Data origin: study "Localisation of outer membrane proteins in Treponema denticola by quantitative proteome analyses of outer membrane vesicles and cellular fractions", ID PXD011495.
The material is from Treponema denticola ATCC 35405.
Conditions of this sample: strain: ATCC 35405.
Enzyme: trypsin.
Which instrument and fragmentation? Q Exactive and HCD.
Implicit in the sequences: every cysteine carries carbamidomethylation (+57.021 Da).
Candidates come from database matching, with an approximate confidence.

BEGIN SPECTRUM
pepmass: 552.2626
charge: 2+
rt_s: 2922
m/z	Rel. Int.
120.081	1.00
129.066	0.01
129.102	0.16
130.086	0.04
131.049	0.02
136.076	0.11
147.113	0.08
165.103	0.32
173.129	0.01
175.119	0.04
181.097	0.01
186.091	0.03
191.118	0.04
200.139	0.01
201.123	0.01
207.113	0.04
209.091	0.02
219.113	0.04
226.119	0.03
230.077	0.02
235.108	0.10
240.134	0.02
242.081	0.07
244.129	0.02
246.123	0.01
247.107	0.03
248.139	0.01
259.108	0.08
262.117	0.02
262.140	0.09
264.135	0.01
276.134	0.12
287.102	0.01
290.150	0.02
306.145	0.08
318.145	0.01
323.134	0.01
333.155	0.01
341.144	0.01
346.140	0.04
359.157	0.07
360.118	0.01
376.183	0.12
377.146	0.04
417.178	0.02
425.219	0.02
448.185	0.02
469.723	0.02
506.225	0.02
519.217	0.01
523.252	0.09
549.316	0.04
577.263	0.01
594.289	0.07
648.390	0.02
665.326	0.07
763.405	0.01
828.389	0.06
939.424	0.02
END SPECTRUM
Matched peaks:
147.113 → y1+
262.140 → y2+
376.183 → y3+
523.252 → y4+
594.289 → y5+
665.326 → y6+
828.389 → y7+
276.134 → b2+
129.102 → y1-H2O+
130.086 → y1-NH3+
244.129 → y2-H2O+
359.157 → y3-NH3+
506.225 → y4-NH3+
577.263 → y5-NH3+
939.424 → y8-NH3+
469.723 → y8-H2O++
259.108 → b2-NH3+
248.139 → a2+
191.118 → int AF-CO
207.113 → int YA-CO
219.113 → int AF
230.077 → int ND
235.108 → int YA
262.117 → int FN
290.150 → int AAF
306.145 → int YAA
333.155 → int AFN
377.146 → int FND
448.185 → int AFND
120.081 → F immonium
136.076 → Y immonium
Candidate: FQYAAFNDK (prob. 99%)
Modified residues: none
Elemental formula: C52H70N12O15
Calculated monoisotopic mass: 1102.5084 Da
Mass error: +2.1 ppm
Matched intensity: 75%
Protein: Uncharacterized protein (TDE_2492, Q73JU3)
Position in protein: 171-179
Taxon: Treponema denticola
Neutral mass: 1102.511 Da
Residues whose order the peaks leave open: F1-Q2